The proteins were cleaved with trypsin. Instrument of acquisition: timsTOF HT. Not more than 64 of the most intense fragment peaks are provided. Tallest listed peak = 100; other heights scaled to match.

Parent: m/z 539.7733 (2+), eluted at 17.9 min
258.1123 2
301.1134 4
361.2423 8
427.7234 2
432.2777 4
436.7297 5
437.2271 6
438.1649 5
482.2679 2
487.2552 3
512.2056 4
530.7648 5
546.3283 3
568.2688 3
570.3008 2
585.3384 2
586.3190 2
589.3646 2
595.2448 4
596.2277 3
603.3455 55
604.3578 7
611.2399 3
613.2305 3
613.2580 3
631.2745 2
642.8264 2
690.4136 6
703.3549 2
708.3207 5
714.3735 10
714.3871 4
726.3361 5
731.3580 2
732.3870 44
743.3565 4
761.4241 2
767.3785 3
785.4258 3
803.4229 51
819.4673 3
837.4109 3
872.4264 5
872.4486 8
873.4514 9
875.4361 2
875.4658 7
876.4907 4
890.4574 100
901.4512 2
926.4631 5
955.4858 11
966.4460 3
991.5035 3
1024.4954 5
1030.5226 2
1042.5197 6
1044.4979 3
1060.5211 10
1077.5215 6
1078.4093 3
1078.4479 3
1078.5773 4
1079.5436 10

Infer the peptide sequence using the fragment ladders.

Neutral mass 1077.532 Da (precursor m/z 539.7733, 2+).

y ladder from the C-terminus, baseline water + proton = 19.018:
y? 361.2423: +342.2245 = an unread stretch
y? 432.2777: +71.0354 = A
y? 546.3283: +114.0506 = N
y? 603.3455: +57.0172 = G
y? 732.3870: +129.0415 = E
y? 803.4229: +71.0359 = A
y? 890.4574: +87.0345 = S
y? 991.5035: +101.0461 = T
Subtract the last y ion from the whole peptide (MH+): 87.04 = S

Partial sequence: STSAEGNA<gap 342.2245>.

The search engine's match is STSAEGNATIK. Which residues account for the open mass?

TIK weighs 342.227, for the gap of 342.2245.
Its calculated mass is 1077.530 Da, and the precursor gives 1077.532.

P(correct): 99%
Peak labels:
361.2423: y3
432.2777: y4
546.3283: y5
603.3455: y6
732.3870: y7
803.4229: y8
890.4574: y9
991.5035: y10
585.3384: y6-H2O
586.3190: y6-NH3
714.3735: y7-H2O
872.4486: y9-H2O
436.7297: y9-H2O²⁺
487.2552: y10-H2O²⁺
530.7648: parent-H2O²⁺
301.1134: int EGN